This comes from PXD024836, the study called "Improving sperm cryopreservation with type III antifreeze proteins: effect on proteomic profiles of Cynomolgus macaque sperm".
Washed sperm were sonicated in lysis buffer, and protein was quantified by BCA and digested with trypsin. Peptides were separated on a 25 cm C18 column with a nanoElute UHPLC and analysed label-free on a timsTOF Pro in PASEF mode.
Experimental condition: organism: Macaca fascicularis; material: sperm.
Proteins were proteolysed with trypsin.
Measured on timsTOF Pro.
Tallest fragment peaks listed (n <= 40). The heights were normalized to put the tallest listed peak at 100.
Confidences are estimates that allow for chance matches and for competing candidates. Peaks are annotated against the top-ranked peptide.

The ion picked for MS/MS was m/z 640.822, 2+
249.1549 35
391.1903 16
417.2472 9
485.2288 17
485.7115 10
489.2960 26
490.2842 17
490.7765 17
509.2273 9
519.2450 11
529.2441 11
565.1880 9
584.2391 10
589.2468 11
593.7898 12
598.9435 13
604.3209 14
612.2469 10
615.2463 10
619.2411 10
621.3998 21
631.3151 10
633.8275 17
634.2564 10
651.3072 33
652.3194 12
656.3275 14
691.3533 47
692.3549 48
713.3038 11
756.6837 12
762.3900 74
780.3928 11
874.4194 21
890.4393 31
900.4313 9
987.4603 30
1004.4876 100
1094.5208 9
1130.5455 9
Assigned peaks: 1004.49: y9, 762.39: y7, 691.35: y6, 249.15: a2, 890.44: y8, 987.46: y9-NH3, 489.30: y4, 391.19: b3, 604.32: y5, 519.25: b4
Proposed sequence: YINQASDLTQK
Conf.: 0.99
Mods: none
Formula: C55H89N15O20
Theoretical neutral mass: 1279.6408 Da
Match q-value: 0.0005
Measured neutral mass: 1279.629 Da
Order not fixed by the main ion series: Y1-I2, L8-K11